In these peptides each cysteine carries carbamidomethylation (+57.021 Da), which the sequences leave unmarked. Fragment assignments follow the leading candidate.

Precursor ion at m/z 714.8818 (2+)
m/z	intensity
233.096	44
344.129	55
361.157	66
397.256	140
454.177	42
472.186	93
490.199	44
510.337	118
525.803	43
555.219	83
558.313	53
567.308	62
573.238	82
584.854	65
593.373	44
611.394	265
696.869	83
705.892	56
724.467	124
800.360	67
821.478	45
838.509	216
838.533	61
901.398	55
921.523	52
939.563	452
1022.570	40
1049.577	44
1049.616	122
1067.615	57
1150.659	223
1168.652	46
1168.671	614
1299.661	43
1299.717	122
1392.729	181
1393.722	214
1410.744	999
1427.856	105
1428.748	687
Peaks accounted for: 397.26 is y3 +LHK, 510.34 is y4 +L, 611.39 is y5 +T, 724.47 is y6 +L, 838.51 is y7 +N, 939.56 is y8 +T, 1067.62 is y9 +Q, 1168.67 is y10 +T, 1299.72 is y11 +M, 490.20 is b4, 593.37 is y5-18, 821.48 is y7-17, 1049.62 is y9-18, 525.80 is y9-17^2, 1150.66 is y10-18, 344.13 is b3-18, 472.19 is b4-18, 573.24 is b5-18, 800.36 is b7-18, 901.40 is b8-18, 233.10 is a2, 1428.75 is precursor, 361.16 is int MTQ
Call: EMTQTNLTLLHK (0.99)
Modifications: none
Calculated mass: 1427.7442 Da
Error: +3.4 ppm
Matched intensity: 63%
Cleavages seen: 9 of 11
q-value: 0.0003

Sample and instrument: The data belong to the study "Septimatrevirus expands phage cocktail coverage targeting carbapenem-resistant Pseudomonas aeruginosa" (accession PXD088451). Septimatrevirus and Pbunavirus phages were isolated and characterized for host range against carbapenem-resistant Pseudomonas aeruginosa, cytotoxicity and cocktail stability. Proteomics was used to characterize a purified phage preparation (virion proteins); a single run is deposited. enzyme=trypsin. Spectra from timsTOF HT.